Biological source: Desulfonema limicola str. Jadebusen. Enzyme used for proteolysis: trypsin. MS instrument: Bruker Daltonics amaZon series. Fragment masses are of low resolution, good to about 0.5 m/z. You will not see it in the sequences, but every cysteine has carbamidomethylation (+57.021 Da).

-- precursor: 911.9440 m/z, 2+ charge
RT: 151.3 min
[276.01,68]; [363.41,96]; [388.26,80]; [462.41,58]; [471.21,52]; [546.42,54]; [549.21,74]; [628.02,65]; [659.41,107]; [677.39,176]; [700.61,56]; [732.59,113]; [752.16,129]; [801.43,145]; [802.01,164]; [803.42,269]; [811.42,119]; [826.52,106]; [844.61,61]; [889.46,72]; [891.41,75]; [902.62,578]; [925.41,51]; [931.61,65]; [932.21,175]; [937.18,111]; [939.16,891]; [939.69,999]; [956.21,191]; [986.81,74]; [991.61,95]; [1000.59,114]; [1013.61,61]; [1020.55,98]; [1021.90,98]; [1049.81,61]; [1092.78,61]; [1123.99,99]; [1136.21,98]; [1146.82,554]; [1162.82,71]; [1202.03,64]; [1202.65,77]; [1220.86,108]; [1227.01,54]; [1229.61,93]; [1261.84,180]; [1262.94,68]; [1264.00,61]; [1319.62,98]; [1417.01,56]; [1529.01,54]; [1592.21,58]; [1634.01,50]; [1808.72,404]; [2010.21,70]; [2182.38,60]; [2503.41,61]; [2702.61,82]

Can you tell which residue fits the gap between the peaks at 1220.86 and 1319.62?
A gap of 98.76 fits valine (V), residue mass 99.07.

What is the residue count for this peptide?
16 residues.

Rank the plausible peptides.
{"GYVELDPFVAEVDIEK": "99%"}

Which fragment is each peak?
659.41 b6-H2O | 677.39 b6 | 732.59 y6 | 802.01 y14++ | 803.42 y7 | 902.62 y8 | 1020.55 b9 | 1049.81 y9 | 1146.82 y10 | 1202.65 b11-H2O | 1220.86 b11 | 1261.84 y11 | 1262.94 y11 isotope | 1319.62 b12 | 1417.01 b13-H2O